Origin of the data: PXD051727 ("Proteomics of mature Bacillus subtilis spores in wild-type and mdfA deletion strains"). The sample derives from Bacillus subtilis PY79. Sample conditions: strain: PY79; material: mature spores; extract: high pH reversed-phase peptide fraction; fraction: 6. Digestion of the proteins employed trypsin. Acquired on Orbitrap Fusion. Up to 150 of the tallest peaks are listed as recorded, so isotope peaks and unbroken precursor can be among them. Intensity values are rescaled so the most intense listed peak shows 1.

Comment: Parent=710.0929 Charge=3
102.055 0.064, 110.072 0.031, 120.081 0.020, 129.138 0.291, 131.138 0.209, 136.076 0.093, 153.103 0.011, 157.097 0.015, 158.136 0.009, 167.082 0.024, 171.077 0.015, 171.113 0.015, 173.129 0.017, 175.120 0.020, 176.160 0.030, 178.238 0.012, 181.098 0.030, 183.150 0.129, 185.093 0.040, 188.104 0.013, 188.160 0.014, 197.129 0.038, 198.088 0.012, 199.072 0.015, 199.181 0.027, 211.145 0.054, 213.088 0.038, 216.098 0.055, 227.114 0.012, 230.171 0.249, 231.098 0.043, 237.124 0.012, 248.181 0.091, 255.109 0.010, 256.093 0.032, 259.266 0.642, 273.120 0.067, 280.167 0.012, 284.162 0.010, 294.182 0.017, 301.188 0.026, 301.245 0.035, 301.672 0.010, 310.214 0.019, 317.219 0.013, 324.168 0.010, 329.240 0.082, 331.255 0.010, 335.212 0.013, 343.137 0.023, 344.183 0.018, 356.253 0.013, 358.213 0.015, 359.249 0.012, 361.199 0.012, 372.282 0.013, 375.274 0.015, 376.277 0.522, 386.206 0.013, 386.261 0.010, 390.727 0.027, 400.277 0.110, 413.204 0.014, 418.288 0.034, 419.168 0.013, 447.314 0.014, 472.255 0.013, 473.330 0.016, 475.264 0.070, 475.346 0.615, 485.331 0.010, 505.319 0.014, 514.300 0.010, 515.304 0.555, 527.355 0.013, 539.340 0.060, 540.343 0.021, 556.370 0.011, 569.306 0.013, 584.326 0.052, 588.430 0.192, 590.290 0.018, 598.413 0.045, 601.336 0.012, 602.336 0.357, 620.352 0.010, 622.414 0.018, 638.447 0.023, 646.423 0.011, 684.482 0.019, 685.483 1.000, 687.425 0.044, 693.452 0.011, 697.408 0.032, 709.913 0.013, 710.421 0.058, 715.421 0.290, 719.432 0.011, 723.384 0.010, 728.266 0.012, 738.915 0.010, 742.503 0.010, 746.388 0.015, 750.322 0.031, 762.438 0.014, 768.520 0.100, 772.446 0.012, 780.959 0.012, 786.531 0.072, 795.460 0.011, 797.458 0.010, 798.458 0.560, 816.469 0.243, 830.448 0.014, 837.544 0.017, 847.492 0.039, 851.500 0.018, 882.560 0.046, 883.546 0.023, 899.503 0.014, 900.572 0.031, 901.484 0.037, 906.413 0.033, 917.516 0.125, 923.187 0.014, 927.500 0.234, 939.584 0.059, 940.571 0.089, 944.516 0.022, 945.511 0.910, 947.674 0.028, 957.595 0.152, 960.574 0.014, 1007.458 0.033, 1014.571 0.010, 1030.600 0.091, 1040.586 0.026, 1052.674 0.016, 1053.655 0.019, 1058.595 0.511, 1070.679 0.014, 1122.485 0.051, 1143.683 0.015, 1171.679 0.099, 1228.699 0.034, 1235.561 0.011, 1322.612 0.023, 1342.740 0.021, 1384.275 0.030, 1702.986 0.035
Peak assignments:
- 376.28: y1
- 475.35: y2
- 588.43: y3
- 685.48: y4
- 786.53: y5
- 900.57: y6
- 957.60: y7
- 1070.68: y8
- 329.24: b1
- 400.28: b2
- 515.30: b3
- 602.34: b4
- 715.42: b5
- 816.47: b6
- 945.51: b7
- 1058.60: b8
- 1171.68: b9
- 1228.70: b10
- 1342.74: b11
- 359.25: y1-NH3
- 768.52: y5-H2O
- 882.56: y6-H2O
- 883.55: y6-NH3
- 939.58: y7-H2O
- 940.57: y7-NH3
- 1052.67: y8-H2O
- 1053.66: y8-NH3
- 584.33: b4-H2O
- 697.41: b5-H2O
- 798.46: b6-H2O
- 927.50: b7-H2O
- 1040.59: b8-H2O
- 301.25: a1
- 372.28: a2
- 687.43: a5
- 917.52: a7
- 1030.60: a8
- 1143.68: a9
- 171.11: IG internal
- 183.15: PI-CO internal
- 188.10: NT-CO internal
- 198.09: NT-H2O internal
- 211.15: PI internal
- 213.09: TE-H2O internal
- 216.10: NT internal
- 231.10: TE internal
- 255.11: GNT-H2O internal
- 273.12: GNT internal
- 310.21: PIV internal
- 344.18: ITE internal
- 386.21: IGNT internal
- 102.06: Imm-E
- 230.17: cleaved tag
- 129.14: reporter
- 131.14: reporter
Shortlist:
1) [TMT6plex]-VAN[Deamidated]SITELIGNTPIVK[TMT6plex] 99%
Molecular formula: C90[13C]8H168N20[15N]2O29 | Monoisotopic mass: 2127.2557 Da | Error: +0.6 ppm | Share of listed intensity explained: 77% | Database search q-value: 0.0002 | Protein match: Cysteine synthase (cysK, P37887) | Location: 4-19 | Organism: Bacillus subtilis